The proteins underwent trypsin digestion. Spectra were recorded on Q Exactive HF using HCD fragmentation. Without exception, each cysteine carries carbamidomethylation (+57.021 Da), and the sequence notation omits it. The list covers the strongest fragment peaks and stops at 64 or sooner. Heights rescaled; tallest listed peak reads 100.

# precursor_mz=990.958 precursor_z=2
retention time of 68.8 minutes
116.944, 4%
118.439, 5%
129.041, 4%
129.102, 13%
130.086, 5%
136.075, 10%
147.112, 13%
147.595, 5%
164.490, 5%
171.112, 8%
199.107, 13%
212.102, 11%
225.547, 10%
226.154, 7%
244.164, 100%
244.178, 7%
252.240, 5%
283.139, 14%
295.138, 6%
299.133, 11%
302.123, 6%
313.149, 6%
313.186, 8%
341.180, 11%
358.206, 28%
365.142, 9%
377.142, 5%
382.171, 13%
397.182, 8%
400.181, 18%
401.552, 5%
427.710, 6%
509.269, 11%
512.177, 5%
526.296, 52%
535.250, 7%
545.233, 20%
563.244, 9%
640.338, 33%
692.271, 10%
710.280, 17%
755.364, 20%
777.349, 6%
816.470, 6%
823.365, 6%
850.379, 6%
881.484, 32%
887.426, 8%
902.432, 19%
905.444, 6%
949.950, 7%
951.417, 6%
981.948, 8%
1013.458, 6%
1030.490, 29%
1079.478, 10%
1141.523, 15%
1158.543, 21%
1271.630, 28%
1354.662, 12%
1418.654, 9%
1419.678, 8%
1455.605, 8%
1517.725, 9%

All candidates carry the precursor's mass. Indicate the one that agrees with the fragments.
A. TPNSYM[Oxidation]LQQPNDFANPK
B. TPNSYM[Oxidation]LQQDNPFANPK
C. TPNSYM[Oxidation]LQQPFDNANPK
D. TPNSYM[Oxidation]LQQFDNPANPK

Answer: D
Matched b and y ions per candidate: 16 for A, 16 for B, 16 for C and 20 for D.

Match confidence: very high
Fragment annotation: y2 (244.16); y5 (526.30); y6 (640.34); y9 (1030.49); y11 (1271.63); y3 (358.21); y10 (1158.54); y7 (755.36); b5-H2O (545.23); y8 (902.43); b4 (400.18); b6 (710.28); y10-NH3 (1141.52); internal-NPA (283.14); b4-H2O (382.17); y1 (147.11); b2 (199.11); y1-H2O (129.10); y12-CH4SO (1354.66); y3-NH3 (341.18); y5-NH3 (509.27); internal-PNS (299.13); internal-PN (212.10); b6-H2O (692.27); b9 (1079.48); imm Y (136.08); y12 (1418.65); b5 (563.24); y13-CH4SO (1517.73); internal-NSY (365.14); internal-NPAN (397.18); a2 (171.11); b8-CH4SO (887.43); p-H2O^2 (981.95); b12 (1455.61); a5 (535.25); y2-H2O (226.15); b7 (823.37); b8 (951.42); y9-NH3 (1013.46); b3 (313.15); b3-H2O (295.14); internal-NSYM[Oxidation] (512.18); y1-NH3 (130.09); internal-FDN (377.14)